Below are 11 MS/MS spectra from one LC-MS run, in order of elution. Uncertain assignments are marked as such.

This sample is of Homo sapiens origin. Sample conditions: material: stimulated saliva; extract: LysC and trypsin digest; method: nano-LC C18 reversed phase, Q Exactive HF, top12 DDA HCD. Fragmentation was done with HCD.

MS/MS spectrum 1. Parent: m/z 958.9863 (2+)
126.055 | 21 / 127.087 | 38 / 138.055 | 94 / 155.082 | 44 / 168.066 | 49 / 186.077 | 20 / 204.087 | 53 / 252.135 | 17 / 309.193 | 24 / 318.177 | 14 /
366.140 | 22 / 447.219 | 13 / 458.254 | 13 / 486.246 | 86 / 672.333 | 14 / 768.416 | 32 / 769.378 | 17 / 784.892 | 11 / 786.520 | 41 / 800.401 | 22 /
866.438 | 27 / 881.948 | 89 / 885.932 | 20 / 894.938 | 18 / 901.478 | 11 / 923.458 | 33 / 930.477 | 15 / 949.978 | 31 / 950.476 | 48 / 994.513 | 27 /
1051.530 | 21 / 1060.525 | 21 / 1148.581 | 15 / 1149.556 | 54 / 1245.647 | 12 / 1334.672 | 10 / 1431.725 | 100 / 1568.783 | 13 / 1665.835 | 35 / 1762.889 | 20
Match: GPPPHPGKPQ(deam)GPPPQEGNK
How sure: confident
Ion assignments:
126.055 | 21 [unassigned] / 127.087 | 38 [a2] / 138.055 | 94 [unassigned] / 155.082 | 44 [b2] / 168.066 | 49 [unassigned] / 186.077 | 20 [unassigned] / 204.087 | 53 [unassigned] / 252.135 | 17 [b3] / 309.193 | 24 [unassigned] / 318.177 | 14 [y3] /
366.140 | 22 [unassigned] / 447.219 | 13 [y4] / 458.254 | 13 [a5] / 486.246 | 86 [b5] / 672.333 | 14 [y6] / 768.416 | 32 [b8] / 769.378 | 17 [y7] / 784.892 | 11 [y15²⁺] / 786.520 | 41 [unassigned] / 800.401 | 22 [b16²⁺] /
866.438 | 27 [y8] / 881.948 | 89 [y17²⁺] / 885.932 | 20 [b18²⁺] / 894.938 | 18 [unassigned] / 901.478 | 11 [unassigned] / 923.458 | 33 [y9] / 930.477 | 15 [y18²⁺] / 949.978 | 31 [prec-H2O²⁺] / 950.476 | 48 [prec-NH3²⁺] / 994.513 | 27 [b10] /
1051.530 | 21 [b11] / 1060.525 | 21 [unassigned] / 1148.581 | 15 [b12] / 1149.556 | 54 [y11] / 1245.647 | 12 [b13] / 1334.672 | 10 [y13] / 1431.725 | 100 [y14] / 1568.783 | 13 [y15] / 1665.835 | 35 [y16] / 1762.889 | 20 [y17]

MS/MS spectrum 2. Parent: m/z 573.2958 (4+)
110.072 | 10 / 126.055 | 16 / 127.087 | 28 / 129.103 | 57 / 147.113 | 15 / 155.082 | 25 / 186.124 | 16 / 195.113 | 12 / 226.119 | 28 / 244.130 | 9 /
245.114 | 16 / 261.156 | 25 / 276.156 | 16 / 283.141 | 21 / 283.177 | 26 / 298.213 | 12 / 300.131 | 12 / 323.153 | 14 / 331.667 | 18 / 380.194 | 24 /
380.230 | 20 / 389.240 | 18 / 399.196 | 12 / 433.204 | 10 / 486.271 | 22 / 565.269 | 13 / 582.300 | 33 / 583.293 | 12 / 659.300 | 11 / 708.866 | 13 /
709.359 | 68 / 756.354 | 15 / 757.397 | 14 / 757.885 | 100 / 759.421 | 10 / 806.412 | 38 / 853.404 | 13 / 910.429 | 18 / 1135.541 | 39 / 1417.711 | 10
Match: GNKPQGPPPPGKPQGPPPQ(deam)GDNK
How sure: confident
Ion assignments:
110.072 | 10 [unassigned] / 126.055 | 16 [unassigned] / 127.087 | 28 [internal GP-CO] / 129.103 | 57 [y1-H2O] / 147.113 | 15 [y1] / 155.082 | 25 [internal GP] / 186.124 | 16 [internal GK] / 195.113 | 12 [internal PP] / 226.119 | 28 [internal PQ] / 244.130 | 9 [y2-NH3] /
245.114 | 16 [unassigned] / 261.156 | 25 [y2] / 276.156 | 16 [unassigned] / 283.141 | 21 [b3-NH3] / 283.177 | 26 [internal PGK] / 298.213 | 12 [unassigned] / 300.131 | 12 [unassigned] / 323.153 | 14 [unassigned] / 331.667 | 18 [b7-NH3²⁺] / 380.194 | 24 [b4-NH3] /
380.230 | 20 [internal PPGK] / 389.240 | 18 [unassigned] / 399.196 | 12 [unassigned] / 433.204 | 10 [y4] / 486.271 | 22 [unassigned] / 565.269 | 13 [b6-NH3] / 582.300 | 33 [b6] / 583.293 | 12 [unassigned] / 659.300 | 11 [y6] / 708.866 | 13 [unassigned] /
709.359 | 68 [y14²⁺] / 756.354 | 15 [y7] / 757.397 | 14 [unassigned] / 757.885 | 100 [y15²⁺] / 759.421 | 10 [unassigned] / 806.412 | 38 [y16²⁺] / 853.404 | 13 [y8] / 910.429 | 18 [y9] / 1135.541 | 39 [y11] / 1417.711 | 10 [y14]

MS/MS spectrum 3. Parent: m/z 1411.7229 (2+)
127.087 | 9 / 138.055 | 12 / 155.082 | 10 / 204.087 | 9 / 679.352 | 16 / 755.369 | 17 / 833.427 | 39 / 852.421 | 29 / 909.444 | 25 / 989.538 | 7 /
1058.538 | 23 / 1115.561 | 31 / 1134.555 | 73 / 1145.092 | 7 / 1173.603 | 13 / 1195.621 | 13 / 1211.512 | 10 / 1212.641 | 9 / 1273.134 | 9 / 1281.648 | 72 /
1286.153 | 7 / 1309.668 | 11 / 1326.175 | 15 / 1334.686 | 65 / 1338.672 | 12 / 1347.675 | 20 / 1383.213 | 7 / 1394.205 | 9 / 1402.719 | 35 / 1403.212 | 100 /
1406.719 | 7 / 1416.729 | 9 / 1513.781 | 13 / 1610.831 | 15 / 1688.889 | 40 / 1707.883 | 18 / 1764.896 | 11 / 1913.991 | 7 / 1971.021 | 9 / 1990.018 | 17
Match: GPPPQGGNKPQGPPPPGKPQGPPPQGDNK
How sure: confident
Ion assignments:
127.087 | 9 [a2] / 138.055 | 12 [unassigned] / 155.082 | 10 [b2] / 204.087 | 9 [unassigned] / 679.352 | 16 [unassigned] / 755.369 | 17 [y7] / 833.427 | 39 [b9] / 852.421 | 29 [y8] / 909.444 | 25 [y9] / 989.538 | 7 [unassigned] /
1058.538 | 23 [b11] / 1115.561 | 31 [b12] / 1134.555 | 73 [y11] / 1145.092 | 7 [y23²⁺] / 1173.603 | 13 [y24²⁺] / 1195.621 | 13 [b25²⁺] / 1211.512 | 10 [unassigned] / 1212.641 | 9 [unassigned] / 1273.134 | 9 [b27-NH3²⁺] / 1281.648 | 72 [b27²⁺] /
1286.153 | 7 [y26²⁺] / 1309.668 | 11 [b14] / 1326.175 | 15 [y27-NH3²⁺] / 1334.686 | 65 [y27²⁺] / 1338.672 | 12 [b28²⁺] / 1347.675 | 20 [unassigned] / 1383.213 | 7 [y28²⁺] / 1394.205 | 9 [unassigned] / 1402.719 | 35 [prec-H2O²⁺] / 1403.212 | 100 [prec-NH3²⁺] /
1406.719 | 7 [b15] / 1416.729 | 9 [y14] / 1513.781 | 13 [y15] / 1610.831 | 15 [y16] / 1688.889 | 40 [b18] / 1707.883 | 18 [y17] / 1764.896 | 11 [y18] / 1913.991 | 7 [b20] / 1971.021 | 9 [b21] / 1990.018 | 17 [y20]

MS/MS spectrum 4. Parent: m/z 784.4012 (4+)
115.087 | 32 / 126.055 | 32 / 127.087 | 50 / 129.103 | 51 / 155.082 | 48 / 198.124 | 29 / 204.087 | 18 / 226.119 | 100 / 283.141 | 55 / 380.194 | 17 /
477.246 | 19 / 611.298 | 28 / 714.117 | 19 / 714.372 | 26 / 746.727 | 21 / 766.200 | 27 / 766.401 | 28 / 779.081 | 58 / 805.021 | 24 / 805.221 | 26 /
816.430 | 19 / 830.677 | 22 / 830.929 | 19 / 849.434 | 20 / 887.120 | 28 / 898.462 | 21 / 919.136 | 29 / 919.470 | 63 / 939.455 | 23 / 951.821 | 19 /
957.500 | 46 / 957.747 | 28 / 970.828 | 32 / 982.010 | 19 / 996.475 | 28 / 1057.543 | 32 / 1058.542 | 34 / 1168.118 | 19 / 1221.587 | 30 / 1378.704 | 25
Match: PQGPPPQGGNKPQGPPPPGKPQGPPPQGDNKS
How sure: probable
Ion assignments:
115.087 | 32 [unassigned] / 126.055 | 32 [unassigned] / 127.087 | 50 [unassigned] / 129.103 | 51 [unassigned] / 155.082 | 48 [unassigned] / 198.124 | 29 [a2] / 204.087 | 18 [unassigned] / 226.119 | 100 [b2] / 283.141 | 55 [b3] / 380.194 | 17 [b4] /
477.246 | 19 [b5] / 611.298 | 28 [y12²⁺] / 714.117 | 19 [unassigned] / 714.372 | 26 [unassigned] / 746.727 | 21 [unassigned] / 766.200 | 27 [unassigned] / 766.401 | 28 [unassigned] / 779.081 | 58 [unassigned] / 805.021 | 24 [unassigned] / 805.221 | 26 [unassigned] /
816.430 | 19 [unassigned] / 830.677 | 22 [unassigned] / 830.929 | 19 [unassigned] / 849.434 | 20 [y17²⁺] / 887.120 | 28 [unassigned] / 898.462 | 21 [unassigned] / 919.136 | 29 [y28³⁺] / 919.470 | 63 [y28³⁺+i] / 939.455 | 23 [y9] / 951.821 | 19 [unassigned] /
957.500 | 46 [b20²⁺] / 957.747 | 28 [unassigned] / 970.828 | 32 [unassigned] / 982.010 | 19 [unassigned] / 996.475 | 28 [y10] / 1057.543 | 32 [unassigned] / 1058.542 | 34 [b11] / 1168.118 | 19 [unassigned] / 1221.587 | 30 [y12] / 1378.704 | 25 [unassigned]

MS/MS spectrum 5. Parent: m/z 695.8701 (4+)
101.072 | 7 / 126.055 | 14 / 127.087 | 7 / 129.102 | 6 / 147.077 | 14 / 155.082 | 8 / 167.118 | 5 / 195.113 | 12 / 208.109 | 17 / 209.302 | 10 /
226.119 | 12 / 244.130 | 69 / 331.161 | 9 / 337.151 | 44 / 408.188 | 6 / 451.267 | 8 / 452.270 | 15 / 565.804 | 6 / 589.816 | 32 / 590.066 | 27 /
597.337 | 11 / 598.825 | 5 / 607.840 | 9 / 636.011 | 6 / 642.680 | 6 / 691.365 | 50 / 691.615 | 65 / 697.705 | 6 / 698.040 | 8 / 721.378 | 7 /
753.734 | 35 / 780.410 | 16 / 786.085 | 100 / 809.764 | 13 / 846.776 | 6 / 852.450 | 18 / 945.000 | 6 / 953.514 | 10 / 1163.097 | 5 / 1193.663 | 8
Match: QPQAPPAGQPQGPPRPPQGGRPSRPPQ
How sure: probable
Ion assignments:
101.072 | 7 [a1] / 126.055 | 14 [unassigned] / 127.087 | 7 [internal GP-CO] / 129.102 | 6 [unassigned] / 147.077 | 14 [y1] / 155.082 | 8 [internal GP] / 167.118 | 5 [internal PP-CO] / 195.113 | 12 [internal PP] / 208.109 | 17 [b2-H2O] / 209.302 | 10 [unassigned] /
226.119 | 12 [b2] / 244.130 | 69 [y2] / 331.161 | 9 [unassigned] / 337.151 | 44 [b3-NH3] / 408.188 | 6 [b4-NH3] / 451.267 | 8 [unassigned] / 452.270 | 15 [unassigned] / 565.804 | 6 [unassigned] / 589.816 | 32 [unassigned] / 590.066 | 27 [unassigned] /
597.337 | 11 [unassigned] / 598.825 | 5 [unassigned] / 607.840 | 9 [unassigned] / 636.011 | 6 [y18³⁺] / 642.680 | 6 [unassigned] / 691.365 | 50 [prec-H2O⁴⁺] / 691.615 | 65 [prec-NH3⁴⁺] / 697.705 | 6 [y20³⁺] / 698.040 | 8 [y20³⁺+i] / 721.378 | 7 [y21³⁺] /
753.734 | 35 [y22³⁺] / 780.410 | 16 [unassigned] / 786.085 | 100 [y23³⁺] / 809.764 | 13 [y24³⁺] / 846.776 | 6 [unassigned] / 852.450 | 18 [y25³⁺] / 945.000 | 6 [y18-NH3²⁺] / 953.514 | 10 [y18²⁺] / 1163.097 | 5 [unassigned] / 1193.663 | 8 [unassigned]

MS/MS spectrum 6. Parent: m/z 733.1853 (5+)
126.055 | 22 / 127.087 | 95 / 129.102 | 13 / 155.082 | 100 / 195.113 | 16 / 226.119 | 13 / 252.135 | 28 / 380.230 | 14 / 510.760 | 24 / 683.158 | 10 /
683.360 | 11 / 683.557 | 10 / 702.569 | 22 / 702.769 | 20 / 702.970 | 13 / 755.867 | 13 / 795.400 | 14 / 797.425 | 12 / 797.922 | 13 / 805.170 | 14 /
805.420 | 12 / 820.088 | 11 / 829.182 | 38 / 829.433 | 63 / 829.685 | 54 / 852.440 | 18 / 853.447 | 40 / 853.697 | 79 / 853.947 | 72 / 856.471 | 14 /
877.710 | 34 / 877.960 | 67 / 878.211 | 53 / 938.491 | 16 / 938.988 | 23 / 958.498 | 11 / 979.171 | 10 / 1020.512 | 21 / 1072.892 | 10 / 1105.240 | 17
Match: GPPPPPGKPQGPPPQGGN(deam)KPQGPPPPGKPQGPPPQGDK
How sure: unlikely
Also possible: GPPPPPGKPQGPPPQ(deam)GGNKPQGPPPPGKPQGPPPQGDK, unlikely; GPPPPPGKPQ(deam)GPPPQGGNKPQGPPPPGKPQGPPPQGDK, unlikely; GPPPPPGKPQGPPPQGGNKPQ(deam)GPPPPGKPQGPPPQGDK, unlikely
Positional isomers that this scan does not fully resolve.
Ion assignments (best match):
126.055 | 22 [unassigned] / 127.087 | 95 [a2] / 129.102 | 13 [y1-H2O] / 155.082 | 100 [b2] / 195.113 | 16 [unassigned] / 226.119 | 13 [unassigned] / 252.135 | 28 [b3] / 380.230 | 14 [internal PPGK] / 510.760 | 24 [y10²⁺] / 683.158 | 10 [unassigned] /
683.360 | 11 [unassigned] / 683.557 | 10 [unassigned] / 702.569 | 22 [unassigned] / 702.769 | 20 [unassigned] / 702.970 | 13 [unassigned] / 755.867 | 13 [unassigned] / 795.400 | 14 [y8] / 797.425 | 12 [y16²⁺] / 797.922 | 13 [y16²⁺+i] / 805.170 | 14 [unassigned] /
805.420 | 12 [unassigned] / 820.088 | 11 [y25³⁺] / 829.182 | 38 [unassigned] / 829.433 | 63 [unassigned] / 829.685 | 54 [unassigned] / 852.440 | 18 [y26³⁺] / 853.447 | 40 [unassigned] / 853.697 | 79 [unassigned] / 853.947 | 72 [unassigned] / 856.471 | 14 [unassigned] /
877.710 | 34 [unassigned] / 877.960 | 67 [unassigned] / 878.211 | 53 [unassigned] / 938.491 | 16 [y19²⁺] / 938.988 | 23 [y19²⁺+i] / 958.498 | 11 [unassigned] / 979.171 | 10 [unassigned] / 1020.512 | 21 [y10] / 1072.892 | 10 [y33³⁺] / 1105.240 | 17 [y34³⁺]

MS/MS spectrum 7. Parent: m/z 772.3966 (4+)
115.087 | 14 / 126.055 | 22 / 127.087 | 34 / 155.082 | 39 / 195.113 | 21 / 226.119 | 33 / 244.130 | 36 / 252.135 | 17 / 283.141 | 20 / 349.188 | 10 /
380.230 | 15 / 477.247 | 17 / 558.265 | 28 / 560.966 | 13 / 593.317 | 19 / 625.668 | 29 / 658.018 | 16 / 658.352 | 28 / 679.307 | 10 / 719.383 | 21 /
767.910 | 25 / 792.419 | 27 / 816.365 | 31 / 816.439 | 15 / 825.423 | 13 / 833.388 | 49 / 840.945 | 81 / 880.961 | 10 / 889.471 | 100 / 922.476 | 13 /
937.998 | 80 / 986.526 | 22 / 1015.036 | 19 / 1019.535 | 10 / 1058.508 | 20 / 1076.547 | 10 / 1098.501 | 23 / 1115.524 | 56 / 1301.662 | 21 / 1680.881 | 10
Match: PQGPPPQGGNQPQGPPPPPGKPQGPPPQGGNK
How sure: possible
Ion assignments:
115.087 | 14 [unassigned] / 126.055 | 22 [unassigned] / 127.087 | 34 [unassigned] / 155.082 | 39 [unassigned] / 195.113 | 21 [unassigned] / 226.119 | 33 [b2] / 244.130 | 36 [y2-NH3] / 252.135 | 17 [y5²⁺] / 283.141 | 20 [b3] / 349.188 | 10 [y7²⁺] /
380.230 | 15 [unassigned] / 477.247 | 17 [b5] / 558.265 | 28 [unassigned] / 560.966 | 13 [unassigned] / 593.317 | 19 [unassigned] / 625.668 | 29 [unassigned] / 658.018 | 16 [unassigned] / 658.352 | 28 [unassigned] / 679.307 | 10 [unassigned] / 719.383 | 21 [unassigned] /
767.910 | 25 [unassigned] / 792.419 | 27 [unassigned] / 816.365 | 31 [unassigned] / 816.439 | 15 [unassigned] / 825.423 | 13 [unassigned] / 833.388 | 49 [unassigned] / 840.945 | 81 [unassigned] / 880.961 | 10 [unassigned] / 889.471 | 100 [unassigned] / 922.476 | 13 [unassigned] /
937.998 | 80 [unassigned] / 986.526 | 22 [unassigned] / 1015.036 | 19 [y21²⁺] / 1019.535 | 10 [unassigned] / 1058.508 | 20 [b11] / 1076.547 | 10 [y11] / 1098.501 | 23 [unassigned] / 1115.524 | 56 [unassigned] / 1301.662 | 21 [unassigned] / 1680.881 | 10 [unassigned]

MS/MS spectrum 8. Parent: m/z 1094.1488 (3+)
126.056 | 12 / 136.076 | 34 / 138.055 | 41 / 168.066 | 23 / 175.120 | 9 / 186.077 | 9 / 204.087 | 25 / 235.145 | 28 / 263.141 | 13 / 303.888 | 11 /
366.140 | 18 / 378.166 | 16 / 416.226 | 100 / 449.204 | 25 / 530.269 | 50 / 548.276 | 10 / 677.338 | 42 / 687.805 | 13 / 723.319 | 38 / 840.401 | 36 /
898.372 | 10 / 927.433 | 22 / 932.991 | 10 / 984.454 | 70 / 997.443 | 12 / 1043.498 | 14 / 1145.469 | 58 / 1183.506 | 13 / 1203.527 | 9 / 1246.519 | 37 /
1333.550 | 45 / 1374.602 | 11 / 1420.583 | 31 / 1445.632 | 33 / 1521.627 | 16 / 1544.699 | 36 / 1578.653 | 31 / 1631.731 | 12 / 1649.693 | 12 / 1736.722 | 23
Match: YVDAVINHMC(cam)GNAVSAGTSSTC(cam)GSYFN(deam)PGSR
How sure: probable
Also possible: YVDAVINHMC(cam)GNAVSAGTSSTC(cam)GSYFNPGSR with an M+1 precursor, unlikely
A deamidated peptide is hard to tell from a heavier isotope of the unmodified one.
Ion assignments (best match):
126.056 | 12 [unassigned] / 136.076 | 34 [Y immonium] / 138.055 | 41 [unassigned] / 168.066 | 23 [unassigned] / 175.120 | 9 [y1] / 186.077 | 9 [unassigned] / 204.087 | 25 [unassigned] / 235.145 | 28 [a2] / 263.141 | 13 [b2] / 303.888 | 11 [unassigned] /
366.140 | 18 [unassigned] / 378.166 | 16 [b3] / 416.226 | 100 [y4] / 449.204 | 25 [b4] / 530.269 | 50 [unassigned] / 548.276 | 10 [b5] / 677.338 | 42 [unassigned] / 687.805 | 13 [b12²⁺] / 723.319 | 38 [b13²⁺] / 840.401 | 36 [unassigned] /
898.372 | 10 [unassigned] / 927.433 | 22 [unassigned] / 932.991 | 10 [unassigned] / 984.454 | 70 [unassigned] / 997.443 | 12 [unassigned] / 1043.498 | 14 [b9] / 1145.469 | 58 [y10] / 1183.506 | 13 [unassigned] / 1203.527 | 9 [b10] / 1246.519 | 37 [y11] /
1333.550 | 45 [y12] / 1374.602 | 11 [b12] / 1420.583 | 31 [y13] / 1445.632 | 33 [b13] / 1521.627 | 16 [y14] / 1544.699 | 36 [b14] / 1578.653 | 31 [y15] / 1631.731 | 12 [b15] / 1649.693 | 12 [y16] / 1736.722 | 23 [y17]

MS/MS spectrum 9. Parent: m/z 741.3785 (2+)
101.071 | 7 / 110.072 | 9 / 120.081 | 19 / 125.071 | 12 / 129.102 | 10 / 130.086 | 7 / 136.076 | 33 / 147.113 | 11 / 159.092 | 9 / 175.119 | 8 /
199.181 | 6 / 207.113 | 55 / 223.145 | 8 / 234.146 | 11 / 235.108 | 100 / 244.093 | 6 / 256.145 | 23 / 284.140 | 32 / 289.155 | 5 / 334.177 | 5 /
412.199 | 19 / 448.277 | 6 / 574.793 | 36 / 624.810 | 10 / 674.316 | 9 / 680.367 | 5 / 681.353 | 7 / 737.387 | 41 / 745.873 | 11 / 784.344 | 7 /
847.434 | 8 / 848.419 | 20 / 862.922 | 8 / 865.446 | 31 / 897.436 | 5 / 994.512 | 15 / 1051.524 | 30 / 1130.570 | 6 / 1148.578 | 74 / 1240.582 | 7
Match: YAVPWQGTMTLSK
How sure: confident
Ion assignments:
101.071 | 7 [Q immonium] / 110.072 | 9 [unassigned] / 120.081 | 19 [unassigned] / 125.071 | 12 [unassigned] / 129.102 | 10 [y1-H2O] / 130.086 | 7 [y1-NH3] / 136.076 | 33 [Y immonium] / 147.113 | 11 [y1] / 159.092 | 9 [W immonium] / 175.119 | 8 [unassigned] /
199.181 | 6 [unassigned] / 207.113 | 55 [a2] / 223.145 | 8 [unassigned] / 234.146 | 11 [y2] / 235.108 | 100 [b2] / 244.093 | 6 [unassigned] / 256.145 | 23 [internal PW-CO] / 284.140 | 32 [internal PW] / 289.155 | 5 [unassigned] / 334.177 | 5 [b3] /
412.199 | 19 [internal PWQ] / 448.277 | 6 [y4] / 574.793 | 36 [y10²⁺] / 624.810 | 10 [unassigned] / 674.316 | 9 [unassigned] / 680.367 | 5 [y6] / 681.353 | 7 [unassigned] / 737.387 | 41 [y7] / 745.873 | 11 [unassigned] / 784.344 | 7 [unassigned] /
847.434 | 8 [y8-H2O] / 848.419 | 20 [y8-NH3] / 862.922 | 8 [unassigned] / 865.446 | 31 [y8] / 897.436 | 5 [unassigned] / 994.512 | 15 [unassigned] / 1051.524 | 30 [y9] / 1130.570 | 6 [y10-H2O] / 1148.578 | 74 [y10] / 1240.582 | 7 [unassigned]

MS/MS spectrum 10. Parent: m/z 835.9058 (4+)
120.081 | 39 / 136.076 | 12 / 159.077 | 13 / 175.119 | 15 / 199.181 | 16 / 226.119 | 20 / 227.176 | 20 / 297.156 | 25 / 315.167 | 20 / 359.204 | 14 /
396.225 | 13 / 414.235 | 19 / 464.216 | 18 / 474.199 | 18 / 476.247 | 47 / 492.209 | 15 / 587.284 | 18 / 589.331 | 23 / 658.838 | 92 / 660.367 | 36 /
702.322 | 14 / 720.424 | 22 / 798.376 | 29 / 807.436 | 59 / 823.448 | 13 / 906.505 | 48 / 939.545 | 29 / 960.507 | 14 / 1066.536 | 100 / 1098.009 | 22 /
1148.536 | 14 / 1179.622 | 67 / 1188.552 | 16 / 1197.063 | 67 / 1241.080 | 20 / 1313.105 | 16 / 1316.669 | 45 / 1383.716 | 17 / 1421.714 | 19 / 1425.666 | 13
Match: AATAVVGFGSSPTSTNEEFHC(cam)NHPFLFFIR
How sure: possible
Ion assignments:
120.081 | 39 [F immonium] / 136.076 | 12 [unassigned] / 159.077 | 13 [unassigned] / 175.119 | 15 [y1] / 199.181 | 16 [unassigned] / 226.119 | 20 [b3-H2O] / 227.176 | 20 [unassigned] / 297.156 | 25 [b4-H2O] / 315.167 | 20 [b4] / 359.204 | 14 [unassigned] /
396.225 | 13 [b5-H2O] / 414.235 | 19 [b5] / 464.216 | 18 [unassigned] / 474.199 | 18 [unassigned] / 476.247 | 47 [unassigned] / 492.209 | 15 [unassigned] / 587.284 | 18 [unassigned] / 589.331 | 23 [unassigned] / 658.838 | 92 [unassigned] / 660.367 | 36 [unassigned] /
702.322 | 14 [unassigned] / 720.424 | 22 [unassigned] / 798.376 | 29 [y19³⁺] / 807.436 | 59 [unassigned] / 823.448 | 13 [unassigned] / 906.505 | 48 [unassigned] / 939.545 | 29 [y7] / 960.507 | 14 [unassigned] / 1066.536 | 100 [unassigned] / 1098.009 | 22 [y17²⁺] /
1148.536 | 14 [y18²⁺] / 1179.622 | 67 [unassigned] / 1188.552 | 16 [y19-NH3²⁺] / 1197.063 | 67 [y19²⁺] / 1241.080 | 20 [unassigned] / 1313.105 | 16 [unassigned] / 1316.669 | 45 [unassigned] / 1383.716 | 17 [unassigned] / 1421.714 | 19 [unassigned] / 1425.666 | 13 [unassigned]

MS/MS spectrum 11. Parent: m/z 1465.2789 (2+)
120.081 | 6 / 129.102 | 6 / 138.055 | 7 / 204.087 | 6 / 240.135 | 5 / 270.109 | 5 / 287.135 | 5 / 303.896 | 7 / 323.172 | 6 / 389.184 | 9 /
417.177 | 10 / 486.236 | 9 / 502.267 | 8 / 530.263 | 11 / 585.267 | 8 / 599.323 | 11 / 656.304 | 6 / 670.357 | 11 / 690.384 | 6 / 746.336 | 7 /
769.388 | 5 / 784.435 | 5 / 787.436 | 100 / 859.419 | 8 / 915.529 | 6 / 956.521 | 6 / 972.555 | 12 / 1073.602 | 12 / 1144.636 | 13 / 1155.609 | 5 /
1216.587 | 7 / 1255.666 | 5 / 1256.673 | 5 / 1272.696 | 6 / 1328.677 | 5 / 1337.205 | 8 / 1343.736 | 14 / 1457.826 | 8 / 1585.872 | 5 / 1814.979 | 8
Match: ASVPDGFLSELTQQLAQATGKPPQYIAV
How sure: probable
Ion assignments:
120.081 | 6 [F immonium] / 129.102 | 6 [unassigned] / 138.055 | 7 [unassigned] / 204.087 | 6 [unassigned] / 240.135 | 5 [b3-H2O] / 270.109 | 5 [internal PDG] / 287.135 | 5 [unassigned] / 303.896 | 7 [unassigned] / 323.172 | 6 [internal PPQ] / 389.184 | 9 [internal PQY] /
417.177 | 10 [internal PDGF] / 486.236 | 9 [internal PPQY] / 502.267 | 8 [internal PQYI] / 530.263 | 11 [internal PDGFL] / 585.267 | 8 [unassigned] / 599.323 | 11 [internal PPQYI] / 656.304 | 6 [b7-H2O] / 670.357 | 11 [internal PPQYIA] / 690.384 | 6 [y6] / 746.336 | 7 [unassigned] /
769.388 | 5 [b8-H2O] / 784.435 | 5 [y15-NH3²⁺] / 787.436 | 100 [y7] / 859.419 | 8 [unassigned] / 915.529 | 6 [y8] / 956.521 | 6 [unassigned] / 972.555 | 12 [y9] / 1073.602 | 12 [y10] / 1144.636 | 13 [y11] / 1155.609 | 5 [unassigned] /
1216.587 | 7 [unassigned] / 1255.666 | 5 [y12-NH3] / 1256.673 | 5 [y12-NH3+i] / 1272.696 | 6 [y12] / 1328.677 | 5 [unassigned] / 1337.205 | 8 [unassigned] / 1343.736 | 14 [y13] / 1457.826 | 8 [unassigned] / 1585.872 | 5 [unassigned] / 1814.979 | 8 [unassigned]